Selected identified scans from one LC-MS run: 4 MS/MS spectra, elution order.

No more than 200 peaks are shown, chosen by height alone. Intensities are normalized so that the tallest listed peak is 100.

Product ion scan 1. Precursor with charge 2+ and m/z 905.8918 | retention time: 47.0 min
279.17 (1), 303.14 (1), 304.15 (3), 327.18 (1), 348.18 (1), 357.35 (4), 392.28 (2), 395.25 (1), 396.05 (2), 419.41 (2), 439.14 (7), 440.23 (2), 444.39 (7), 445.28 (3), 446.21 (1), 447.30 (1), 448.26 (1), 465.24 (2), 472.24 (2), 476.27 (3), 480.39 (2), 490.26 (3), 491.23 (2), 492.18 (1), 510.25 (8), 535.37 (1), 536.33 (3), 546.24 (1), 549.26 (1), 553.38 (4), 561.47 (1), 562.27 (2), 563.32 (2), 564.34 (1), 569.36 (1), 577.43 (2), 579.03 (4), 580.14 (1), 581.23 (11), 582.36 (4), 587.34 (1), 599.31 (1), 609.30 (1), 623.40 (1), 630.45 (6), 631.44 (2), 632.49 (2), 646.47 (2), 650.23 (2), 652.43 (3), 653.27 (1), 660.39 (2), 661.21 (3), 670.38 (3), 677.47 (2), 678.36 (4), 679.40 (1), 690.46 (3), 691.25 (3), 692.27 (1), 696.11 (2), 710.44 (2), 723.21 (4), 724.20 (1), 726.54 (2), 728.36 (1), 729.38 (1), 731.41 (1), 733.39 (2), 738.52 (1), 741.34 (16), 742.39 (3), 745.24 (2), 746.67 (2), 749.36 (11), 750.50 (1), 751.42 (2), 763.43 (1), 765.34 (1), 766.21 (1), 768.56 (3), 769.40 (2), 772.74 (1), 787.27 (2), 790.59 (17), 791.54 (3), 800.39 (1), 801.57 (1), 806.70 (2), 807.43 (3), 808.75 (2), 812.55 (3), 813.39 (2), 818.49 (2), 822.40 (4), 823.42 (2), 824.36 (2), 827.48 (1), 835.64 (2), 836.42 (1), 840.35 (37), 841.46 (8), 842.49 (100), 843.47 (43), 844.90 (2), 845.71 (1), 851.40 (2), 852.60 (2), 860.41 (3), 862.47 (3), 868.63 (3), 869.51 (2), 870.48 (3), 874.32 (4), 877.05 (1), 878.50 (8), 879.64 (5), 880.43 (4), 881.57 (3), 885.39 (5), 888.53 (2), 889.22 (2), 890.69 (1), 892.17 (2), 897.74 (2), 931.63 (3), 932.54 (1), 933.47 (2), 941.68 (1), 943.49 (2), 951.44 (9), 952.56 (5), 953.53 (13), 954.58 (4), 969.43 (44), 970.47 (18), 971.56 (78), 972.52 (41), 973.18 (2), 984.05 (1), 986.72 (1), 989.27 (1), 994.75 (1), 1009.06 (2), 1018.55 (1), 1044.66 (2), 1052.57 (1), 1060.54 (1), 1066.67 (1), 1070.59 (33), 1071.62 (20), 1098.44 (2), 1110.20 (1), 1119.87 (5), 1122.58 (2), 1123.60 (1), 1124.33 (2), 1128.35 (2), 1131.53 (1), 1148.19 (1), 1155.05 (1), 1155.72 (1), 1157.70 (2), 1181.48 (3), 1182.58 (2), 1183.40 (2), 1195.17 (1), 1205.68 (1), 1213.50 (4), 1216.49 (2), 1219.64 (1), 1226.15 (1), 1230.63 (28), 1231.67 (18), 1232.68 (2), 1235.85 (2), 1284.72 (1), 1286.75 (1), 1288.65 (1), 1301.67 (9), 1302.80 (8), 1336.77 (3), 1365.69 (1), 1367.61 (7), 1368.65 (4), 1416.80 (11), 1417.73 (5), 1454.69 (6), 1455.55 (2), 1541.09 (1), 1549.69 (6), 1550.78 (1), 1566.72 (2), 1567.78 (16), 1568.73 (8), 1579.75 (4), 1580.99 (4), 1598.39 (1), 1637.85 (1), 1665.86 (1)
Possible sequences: {"AC[Carbamidomethyl]YDAC[Carbamidomethyl]VEPDWSLPK": "99%"}
Interpreted peaks:
y7: 842.49
y8: 971.56
b8: 969.43
y7 isotope: 843.47
y8 isotope: 972.52
b7: 840.35
y9: 1070.59
y10: 1230.63
y9 isotope: 1071.62
b8 isotope: 970.47
y10 isotope: 1231.67
y13^2: 790.59
b13: 1567.78
b6: 741.34
y8-H2O: 953.53
b5: 581.23
y12: 1416.80
y11: 1301.67
b8-H2O: 951.44
b4: 510.25
y11 isotope: 1302.80
b13 isotope: 1568.73
b7 isotope: 841.46
y4: 444.39
b11: 1367.61
b12: 1454.69
y5: 630.45
b13-H2O: 1549.69
y12 isotope: 1417.73
b8-H2O isotope: 952.56
b6-H2O: 723.21
b11 isotope: 1368.65
b7-H2O: 822.40
b5 isotope: 582.36
y3: 357.35
y13: 1579.75
y14^2: 870.48
b10: 1181.48
b6 isotope: 742.39
y4 isotope: 445.28
b7-H2O isotope: 823.42
b10 isotope: 1182.58
b12 isotope: 1455.55
y5 isotope: 631.44
b13-H2O isotope: 1550.78
b6-H2O isotope: 724.20

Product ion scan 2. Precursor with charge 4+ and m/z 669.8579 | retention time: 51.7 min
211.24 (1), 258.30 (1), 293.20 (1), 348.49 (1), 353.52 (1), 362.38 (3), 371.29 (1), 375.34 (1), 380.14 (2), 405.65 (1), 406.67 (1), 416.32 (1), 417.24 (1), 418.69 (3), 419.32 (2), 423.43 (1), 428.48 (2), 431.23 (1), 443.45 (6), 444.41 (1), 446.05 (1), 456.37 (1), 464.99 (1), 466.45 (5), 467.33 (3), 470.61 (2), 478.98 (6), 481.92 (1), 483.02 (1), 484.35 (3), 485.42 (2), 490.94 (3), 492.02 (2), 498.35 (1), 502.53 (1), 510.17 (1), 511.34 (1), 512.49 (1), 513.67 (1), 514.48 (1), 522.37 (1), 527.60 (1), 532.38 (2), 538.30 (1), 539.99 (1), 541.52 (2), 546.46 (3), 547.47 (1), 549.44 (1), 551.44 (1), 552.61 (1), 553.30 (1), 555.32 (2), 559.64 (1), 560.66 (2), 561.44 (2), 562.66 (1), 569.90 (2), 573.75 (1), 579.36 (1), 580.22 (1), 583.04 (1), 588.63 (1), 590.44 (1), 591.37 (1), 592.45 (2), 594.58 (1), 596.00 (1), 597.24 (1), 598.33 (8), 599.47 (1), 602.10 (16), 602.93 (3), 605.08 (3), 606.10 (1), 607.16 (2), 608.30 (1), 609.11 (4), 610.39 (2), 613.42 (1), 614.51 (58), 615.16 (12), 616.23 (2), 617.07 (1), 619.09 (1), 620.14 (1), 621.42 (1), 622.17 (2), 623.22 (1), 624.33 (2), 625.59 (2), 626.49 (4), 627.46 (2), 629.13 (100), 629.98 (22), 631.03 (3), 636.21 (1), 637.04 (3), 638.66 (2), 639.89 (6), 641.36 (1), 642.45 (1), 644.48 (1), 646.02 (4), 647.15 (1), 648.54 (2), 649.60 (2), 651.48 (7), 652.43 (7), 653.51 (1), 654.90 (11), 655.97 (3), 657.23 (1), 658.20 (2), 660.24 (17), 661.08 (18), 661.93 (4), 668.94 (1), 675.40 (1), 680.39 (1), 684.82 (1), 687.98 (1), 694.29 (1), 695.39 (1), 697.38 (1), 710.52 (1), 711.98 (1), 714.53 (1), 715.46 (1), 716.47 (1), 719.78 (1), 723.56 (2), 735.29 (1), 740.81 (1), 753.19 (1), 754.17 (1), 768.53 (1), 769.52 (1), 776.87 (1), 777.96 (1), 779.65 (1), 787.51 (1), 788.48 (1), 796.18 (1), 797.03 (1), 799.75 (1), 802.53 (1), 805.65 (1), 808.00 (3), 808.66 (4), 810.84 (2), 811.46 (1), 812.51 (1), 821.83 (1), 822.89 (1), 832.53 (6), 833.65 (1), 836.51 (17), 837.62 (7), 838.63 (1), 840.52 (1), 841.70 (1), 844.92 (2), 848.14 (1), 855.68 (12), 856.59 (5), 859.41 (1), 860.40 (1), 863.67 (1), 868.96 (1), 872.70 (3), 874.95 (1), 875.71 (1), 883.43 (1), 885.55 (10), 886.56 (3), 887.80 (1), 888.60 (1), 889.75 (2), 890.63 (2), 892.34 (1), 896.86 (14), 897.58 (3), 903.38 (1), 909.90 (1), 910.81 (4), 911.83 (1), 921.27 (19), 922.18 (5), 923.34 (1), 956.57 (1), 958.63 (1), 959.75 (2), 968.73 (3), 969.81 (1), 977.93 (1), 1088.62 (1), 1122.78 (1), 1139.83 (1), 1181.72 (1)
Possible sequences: {"VYHLIPLPEGDKGPFQPLEGVQDK": "99%"}
Interpreted peaks:
y11^2: 629.13
y17^3: 614.51
y17^2: 921.27
b7: 836.51
b16^2: 896.86
y8: 885.55
b16^3 or a5: 598.33
b7 isotope: 837.62
b15^2: 832.53
b5: 626.49
y8 isotope: 886.56
y5: 546.46
b6^2: 362.38
y16^2: 872.70
y15^2: 808.00
b5 isotope: 627.46
y5 isotope: 547.47

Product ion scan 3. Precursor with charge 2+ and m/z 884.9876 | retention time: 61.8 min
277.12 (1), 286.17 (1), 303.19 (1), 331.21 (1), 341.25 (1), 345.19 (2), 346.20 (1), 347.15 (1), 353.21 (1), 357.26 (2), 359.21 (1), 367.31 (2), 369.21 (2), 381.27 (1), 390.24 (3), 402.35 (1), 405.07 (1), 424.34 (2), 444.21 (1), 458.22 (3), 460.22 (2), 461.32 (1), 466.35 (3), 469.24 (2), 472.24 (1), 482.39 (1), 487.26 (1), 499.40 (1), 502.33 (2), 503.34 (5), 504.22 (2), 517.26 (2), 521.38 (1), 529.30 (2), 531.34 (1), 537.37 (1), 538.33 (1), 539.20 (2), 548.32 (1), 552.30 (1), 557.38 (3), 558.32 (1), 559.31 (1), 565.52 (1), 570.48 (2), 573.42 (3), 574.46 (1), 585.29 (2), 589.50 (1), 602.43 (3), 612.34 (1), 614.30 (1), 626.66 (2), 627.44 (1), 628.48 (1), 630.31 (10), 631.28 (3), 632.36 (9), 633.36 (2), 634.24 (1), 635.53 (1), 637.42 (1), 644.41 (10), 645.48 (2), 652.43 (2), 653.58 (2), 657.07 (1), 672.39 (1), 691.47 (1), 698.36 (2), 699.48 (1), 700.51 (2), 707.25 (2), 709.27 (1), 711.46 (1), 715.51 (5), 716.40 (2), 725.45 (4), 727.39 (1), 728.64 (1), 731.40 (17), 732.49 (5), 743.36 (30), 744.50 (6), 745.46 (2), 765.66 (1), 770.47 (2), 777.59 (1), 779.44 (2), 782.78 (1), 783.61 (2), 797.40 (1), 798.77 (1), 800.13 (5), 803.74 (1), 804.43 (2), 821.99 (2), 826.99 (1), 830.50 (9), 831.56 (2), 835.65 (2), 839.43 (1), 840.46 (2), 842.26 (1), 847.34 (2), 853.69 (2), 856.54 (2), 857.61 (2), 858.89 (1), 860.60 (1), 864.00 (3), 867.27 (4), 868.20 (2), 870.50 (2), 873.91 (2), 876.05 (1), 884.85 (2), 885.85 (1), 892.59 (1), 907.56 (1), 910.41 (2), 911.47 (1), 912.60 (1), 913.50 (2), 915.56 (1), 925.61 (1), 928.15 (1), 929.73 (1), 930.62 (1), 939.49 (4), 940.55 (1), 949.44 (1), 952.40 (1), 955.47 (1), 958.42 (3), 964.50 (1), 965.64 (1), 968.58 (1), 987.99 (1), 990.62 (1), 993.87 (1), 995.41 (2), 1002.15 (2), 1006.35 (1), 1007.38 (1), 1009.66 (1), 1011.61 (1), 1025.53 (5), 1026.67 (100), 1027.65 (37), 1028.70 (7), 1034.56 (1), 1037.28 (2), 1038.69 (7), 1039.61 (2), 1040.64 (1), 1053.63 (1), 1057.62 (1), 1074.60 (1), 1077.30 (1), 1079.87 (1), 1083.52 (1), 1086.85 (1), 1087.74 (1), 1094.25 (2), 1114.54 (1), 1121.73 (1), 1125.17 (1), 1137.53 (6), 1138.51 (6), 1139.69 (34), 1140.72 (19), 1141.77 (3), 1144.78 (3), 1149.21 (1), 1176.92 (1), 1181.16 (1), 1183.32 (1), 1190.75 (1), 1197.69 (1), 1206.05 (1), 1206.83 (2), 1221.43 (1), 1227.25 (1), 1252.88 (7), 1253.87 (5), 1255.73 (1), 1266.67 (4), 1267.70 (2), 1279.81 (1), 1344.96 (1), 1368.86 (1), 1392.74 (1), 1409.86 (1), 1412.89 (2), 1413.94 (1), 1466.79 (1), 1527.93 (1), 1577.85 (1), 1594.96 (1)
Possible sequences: {"AVADC[Carbamidomethyl]ILPVVVETVQR": "99%"}
Interpreted peaks:
y9: 1026.67
y9 isotope: 1027.65
y10: 1139.69
b7: 743.36
y10 isotope: 1140.72
y6: 731.40
b6: 630.31
y7: 830.50
y5: 632.36
b10: 1038.69
y11: 1252.88
b11: 1137.53
b7 isotope: 744.50
y14^2: 800.13
y4: 503.34
a7: 715.51
y11 isotope: 1253.87
y6 isotope: 732.49
b7-H2O: 725.45
b12: 1266.67
b9: 939.49
a6: 602.43
b6 isotope: 631.28
b5: 517.26
b8: 840.46
b12 isotope: 1267.70
y7 isotope: 831.56
y4 isotope: 504.22
b10 isotope: 1039.61
y5 isotope: 633.36
b9 isotope: 940.55

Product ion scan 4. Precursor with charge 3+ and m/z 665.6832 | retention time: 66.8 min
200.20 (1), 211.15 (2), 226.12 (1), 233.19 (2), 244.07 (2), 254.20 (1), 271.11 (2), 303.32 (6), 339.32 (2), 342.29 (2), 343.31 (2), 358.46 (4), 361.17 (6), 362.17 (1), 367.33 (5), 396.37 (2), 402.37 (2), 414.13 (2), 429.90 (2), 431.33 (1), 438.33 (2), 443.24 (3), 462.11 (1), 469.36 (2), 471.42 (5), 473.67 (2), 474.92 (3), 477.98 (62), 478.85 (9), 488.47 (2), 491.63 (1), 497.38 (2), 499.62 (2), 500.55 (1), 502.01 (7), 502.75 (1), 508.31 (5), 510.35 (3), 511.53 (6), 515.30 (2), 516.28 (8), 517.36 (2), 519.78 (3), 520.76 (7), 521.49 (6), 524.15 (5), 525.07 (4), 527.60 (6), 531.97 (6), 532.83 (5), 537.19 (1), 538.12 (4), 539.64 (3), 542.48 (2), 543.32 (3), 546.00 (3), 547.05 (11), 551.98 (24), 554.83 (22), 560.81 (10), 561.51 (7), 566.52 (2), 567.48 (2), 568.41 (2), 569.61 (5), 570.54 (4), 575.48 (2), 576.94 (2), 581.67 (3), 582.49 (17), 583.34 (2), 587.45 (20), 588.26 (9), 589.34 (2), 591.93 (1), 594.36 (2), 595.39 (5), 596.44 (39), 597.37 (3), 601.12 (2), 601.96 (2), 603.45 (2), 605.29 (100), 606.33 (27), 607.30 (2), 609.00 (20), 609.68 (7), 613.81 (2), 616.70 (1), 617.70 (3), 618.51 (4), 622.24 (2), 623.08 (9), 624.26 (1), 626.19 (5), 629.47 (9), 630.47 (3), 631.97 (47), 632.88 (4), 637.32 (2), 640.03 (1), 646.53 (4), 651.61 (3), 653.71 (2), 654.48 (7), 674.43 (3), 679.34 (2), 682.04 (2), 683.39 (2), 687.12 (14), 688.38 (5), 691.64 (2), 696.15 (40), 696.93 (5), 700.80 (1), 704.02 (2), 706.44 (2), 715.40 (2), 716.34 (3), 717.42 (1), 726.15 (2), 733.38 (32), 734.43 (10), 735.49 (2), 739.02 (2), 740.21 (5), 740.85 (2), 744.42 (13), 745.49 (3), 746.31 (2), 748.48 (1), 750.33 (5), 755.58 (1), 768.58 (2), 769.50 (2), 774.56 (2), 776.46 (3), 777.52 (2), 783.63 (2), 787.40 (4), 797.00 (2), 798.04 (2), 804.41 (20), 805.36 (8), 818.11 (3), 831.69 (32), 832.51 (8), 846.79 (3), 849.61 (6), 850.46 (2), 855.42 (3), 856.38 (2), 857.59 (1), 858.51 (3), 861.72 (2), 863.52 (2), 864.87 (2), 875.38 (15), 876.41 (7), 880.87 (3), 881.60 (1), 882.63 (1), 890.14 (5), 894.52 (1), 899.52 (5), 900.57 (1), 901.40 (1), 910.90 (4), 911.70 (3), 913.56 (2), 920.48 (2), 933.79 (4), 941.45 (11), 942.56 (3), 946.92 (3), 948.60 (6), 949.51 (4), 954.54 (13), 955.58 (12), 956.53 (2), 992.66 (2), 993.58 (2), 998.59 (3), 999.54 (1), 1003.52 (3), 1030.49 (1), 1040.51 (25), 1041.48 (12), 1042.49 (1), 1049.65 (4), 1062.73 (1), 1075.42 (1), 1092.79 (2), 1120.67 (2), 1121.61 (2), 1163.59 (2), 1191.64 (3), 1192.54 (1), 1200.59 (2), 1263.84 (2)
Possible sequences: {"AEDLIHAVVTAAAQPFGER": "99%"}
Interpreted peaks:
y5: 605.29
b13^2: 631.97
b14^2: 696.15
b12^2: 596.44
y16-H2O^2: 831.69
y6: 733.38
y5 isotope: 606.33
b11-H2O^2: 551.98
y7: 804.41
b12-H2O^2 or y5-H2O: 587.45
y8: 875.38
b14-H2O^2: 687.12
b15^2: 744.42
b11^2 or y16^3: 560.81
y6 isotope: 734.43
b13-H2O^2 or y12^2: 623.08
y7 isotope: 805.36
y8 isotope: 876.41
y3: 361.17
b9: 948.60
y4: 508.31
b7: 750.33
b9 isotope: 949.51
b10: 1049.65
b12: 1191.64
b12 isotope: 1192.54
y3 isotope: 362.17

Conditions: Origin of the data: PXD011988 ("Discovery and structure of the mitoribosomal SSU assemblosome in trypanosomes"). This one is from Trypanosoma brucei brucei TREU927. Affinity-purified small subunit assembly intermediate of the Trypanosoma brucei mitochondrial ribosome was analysed by LC-MS/MS to inventory mitoribosomal proteins and maturation factors. The inventory supported a cryo-EM structure. No comparison groups are designed. The sample: strain: TREU927; material: affinity-purified mitoribosomal small subunit assembly intermediate. The protease here was trypsin. MS/MS acquired on LTQ Orbitrap Elite. The fragment scans are low resolution (about ±0.5 m/z).